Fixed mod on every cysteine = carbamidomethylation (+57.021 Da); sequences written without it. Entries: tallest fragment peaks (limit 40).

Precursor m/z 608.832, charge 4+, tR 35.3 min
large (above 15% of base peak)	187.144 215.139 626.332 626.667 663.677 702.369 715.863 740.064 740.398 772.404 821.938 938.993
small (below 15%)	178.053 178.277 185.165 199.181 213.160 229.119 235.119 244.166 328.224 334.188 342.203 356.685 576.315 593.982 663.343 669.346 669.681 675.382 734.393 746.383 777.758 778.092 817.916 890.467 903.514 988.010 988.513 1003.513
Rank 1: TLIVEPHVIPNRGPYPYNQPK
Reliability: confident, 99%
PTMs: none
Intensity explained: 88%
Cleavages seen: 11 of 20
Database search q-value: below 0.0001
Order not fixed by the main ion series: P10-Y15, P16-Q19, P20-K21
Peak assignments: y2 +PK 244.166 | y6 746.383 | y12++ 715.863 | y13++ +I 772.404 | y14++ +V 821.938 | y15++ +H 890.467 | y15+++ 593.982 | y16++ +P 938.993 | y16+++ 626.332 | y17++ +E 1003.513 | y17+++ 669.346 | y18+++ +V 702.369 | y19+++ +I 740.064 | y20+++ +L 777.758 | b2 +TL 215.139 | b3 +I 328.224 | a2 187.144 | int IV-CO 185.165 | int IV 213.160 | int VE 229.119 | int PH 235.119 | int PHV 334.188 | int IVE 342.203 | y16+++ iso1 626.667 | y17+++ iso1 669.681 | y19+++ iso1 740.398 | y20+++ iso1 778.092

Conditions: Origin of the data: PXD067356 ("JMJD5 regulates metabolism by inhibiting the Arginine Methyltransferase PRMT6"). Organisms in this study: Homo sapiens and Mus musculus. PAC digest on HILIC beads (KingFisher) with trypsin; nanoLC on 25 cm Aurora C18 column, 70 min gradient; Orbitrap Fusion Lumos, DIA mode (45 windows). Sample details: genotype: JMJD5 wild type. The proteins underwent trypsin digestion. Run on Orbitrap Fusion Lumos, fragmented with HCD.